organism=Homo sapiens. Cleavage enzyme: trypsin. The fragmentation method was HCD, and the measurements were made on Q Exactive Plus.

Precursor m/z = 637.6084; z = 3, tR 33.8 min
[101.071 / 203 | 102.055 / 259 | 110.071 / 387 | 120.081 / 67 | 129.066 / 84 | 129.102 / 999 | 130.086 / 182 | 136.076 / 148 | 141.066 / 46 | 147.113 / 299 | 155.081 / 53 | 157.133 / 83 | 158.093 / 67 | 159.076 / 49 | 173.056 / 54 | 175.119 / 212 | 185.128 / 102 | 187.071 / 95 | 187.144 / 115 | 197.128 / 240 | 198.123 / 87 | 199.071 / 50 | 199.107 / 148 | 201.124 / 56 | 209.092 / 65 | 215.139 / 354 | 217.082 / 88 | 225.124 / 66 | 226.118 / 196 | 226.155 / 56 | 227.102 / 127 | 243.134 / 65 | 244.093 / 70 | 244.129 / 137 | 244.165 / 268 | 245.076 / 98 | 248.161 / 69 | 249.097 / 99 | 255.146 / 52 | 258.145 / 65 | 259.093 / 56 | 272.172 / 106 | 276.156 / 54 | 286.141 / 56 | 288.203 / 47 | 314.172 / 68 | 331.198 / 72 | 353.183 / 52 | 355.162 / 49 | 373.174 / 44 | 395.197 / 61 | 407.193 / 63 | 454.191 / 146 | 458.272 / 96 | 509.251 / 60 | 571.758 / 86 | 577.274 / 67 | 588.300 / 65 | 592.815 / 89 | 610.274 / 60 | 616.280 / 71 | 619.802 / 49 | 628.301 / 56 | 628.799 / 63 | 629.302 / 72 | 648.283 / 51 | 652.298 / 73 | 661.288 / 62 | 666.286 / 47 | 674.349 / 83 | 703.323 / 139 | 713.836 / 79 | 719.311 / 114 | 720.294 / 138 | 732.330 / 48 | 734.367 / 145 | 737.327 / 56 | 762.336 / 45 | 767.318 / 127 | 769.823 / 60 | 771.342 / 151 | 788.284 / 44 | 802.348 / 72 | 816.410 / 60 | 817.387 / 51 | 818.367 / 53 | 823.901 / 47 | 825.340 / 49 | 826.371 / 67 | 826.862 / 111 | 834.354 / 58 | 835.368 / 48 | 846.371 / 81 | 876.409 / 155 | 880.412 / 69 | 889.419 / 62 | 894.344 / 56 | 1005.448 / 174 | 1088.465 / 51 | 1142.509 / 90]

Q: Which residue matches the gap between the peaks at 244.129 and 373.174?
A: The distance between the peaks is 129.045, which fits the residue mass of glutamate (E), 129.043.

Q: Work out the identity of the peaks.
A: 101.071 = imm Q, 102.055 = imm E, 110.071 = imm H, 129.102 = y1-18, 130.086 = y1-17, 136.076 = imm Y, 147.113 = y1, 226.118 = b2-18, 227.102 = b2-17, 244.129 = b2, 248.161 = y2, 331.198 = y3-64, 355.162 = b3-18, 373.174 = b3, 395.197 = y3, 588.300 = y6-64, 616.280 = y11-64^2, 648.283 = y11^2, 652.298 = y6, 703.323 = y7-64, 767.318 = y7, 769.823 = y13^2, 802.348 = y14-64^2, 816.410 = y8-64, 825.340 = y14-18^2, 834.354 = y14^2, 880.412 = y8, 894.344 = b7

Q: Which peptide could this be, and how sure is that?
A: N(+0.98)KEDQYDHLDAADM(+15.99)TK
Probability: 95%

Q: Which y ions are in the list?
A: y1, y2, y3, y6, y7, y8, y11, y13 and y14.

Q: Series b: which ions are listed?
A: b2, b3 and b7.

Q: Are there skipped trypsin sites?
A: 1 missed, following K2.